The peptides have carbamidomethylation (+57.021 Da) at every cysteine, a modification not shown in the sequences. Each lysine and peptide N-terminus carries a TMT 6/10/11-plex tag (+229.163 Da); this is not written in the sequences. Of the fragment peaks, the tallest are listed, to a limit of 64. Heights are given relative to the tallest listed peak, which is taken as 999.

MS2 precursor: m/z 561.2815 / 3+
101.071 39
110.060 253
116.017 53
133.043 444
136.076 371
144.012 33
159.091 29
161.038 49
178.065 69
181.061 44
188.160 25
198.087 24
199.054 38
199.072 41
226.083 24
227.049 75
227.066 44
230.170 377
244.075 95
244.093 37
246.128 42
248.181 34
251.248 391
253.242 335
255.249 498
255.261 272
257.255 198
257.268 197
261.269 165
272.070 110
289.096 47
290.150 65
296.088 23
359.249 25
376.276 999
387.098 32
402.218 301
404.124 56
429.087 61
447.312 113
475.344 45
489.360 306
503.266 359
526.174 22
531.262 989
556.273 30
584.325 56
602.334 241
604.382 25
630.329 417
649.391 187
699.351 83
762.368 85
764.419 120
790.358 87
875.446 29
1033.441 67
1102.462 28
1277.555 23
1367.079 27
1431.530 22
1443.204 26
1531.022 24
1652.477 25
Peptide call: GDEVCQDCIK
Estimated confidence: firm
Modifications: only the fixed ones; Theoretical neutral mass: 1680.8217 Da; Precursor mass error: +0.6 ppm; Matched intensity: 55%; Protein: Prosaposin (A0A3Q2CDA2); Position in protein: 197-206; Cleavage: one end was not made by the enzyme; Residues whose order the peaks leave open: G1-D2
Identified fragments:
376.276,y1
531.262,b3
133.043,immonium C(cam)
630.329,b4
230.170,whole tag
503.266,a3
489.360,y2
402.218,b2
602.334,a4
649.391,y3
764.419,y4
790.358,b5
762.368,a5
1033.441,b7
404.124,CQD internal
289.096,CQ internal
101.071,immonium Q
244.093,QD internal
875.446,y5-NH3
359.249,y1-NH3

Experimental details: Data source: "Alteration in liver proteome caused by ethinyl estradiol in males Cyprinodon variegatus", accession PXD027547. The origin of the sample is Cyprinodon variegatus. The sample: run type: fraction series; material: liver; sex: male; TMT mix: 5 ethinyl estradiol 100 ng/L pools and 5 solvent control (DMSO) pools; time: 7 days exposure. The protease used was trypsin. Instrument used: LTQ Orbitrap Elite.